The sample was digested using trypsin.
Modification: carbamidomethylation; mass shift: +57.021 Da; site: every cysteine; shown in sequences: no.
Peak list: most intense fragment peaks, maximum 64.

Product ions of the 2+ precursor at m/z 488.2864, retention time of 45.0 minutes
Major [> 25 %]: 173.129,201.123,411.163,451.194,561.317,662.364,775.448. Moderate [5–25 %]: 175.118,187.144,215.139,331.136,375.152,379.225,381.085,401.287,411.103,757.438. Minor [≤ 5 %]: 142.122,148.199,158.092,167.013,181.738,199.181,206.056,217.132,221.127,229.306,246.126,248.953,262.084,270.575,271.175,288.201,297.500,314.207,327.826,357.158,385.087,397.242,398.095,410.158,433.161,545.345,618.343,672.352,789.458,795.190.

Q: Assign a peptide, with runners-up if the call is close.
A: SLLTCILR, 99%

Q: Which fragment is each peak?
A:
y6	775.45
y5	662.36
a2	173.13
y4	561.32
b2	201.12
y6-H2O	757.44
y1	175.12
int. LT	215.14
y3	401.29
y6-H2O²⁺	379.23
int. LT-CO	187.14
int. TC	262.08
y2	288.20
y2-NH3	271.18
b3	314.21
b4-H2O	397.24
y1-NH3	158.09

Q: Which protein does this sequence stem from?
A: DUF7725 domain-containing protein (Q9FJC2), residues 592 to 599 (other genes whose proteins hold it: 2).

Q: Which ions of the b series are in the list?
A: b2 and b3.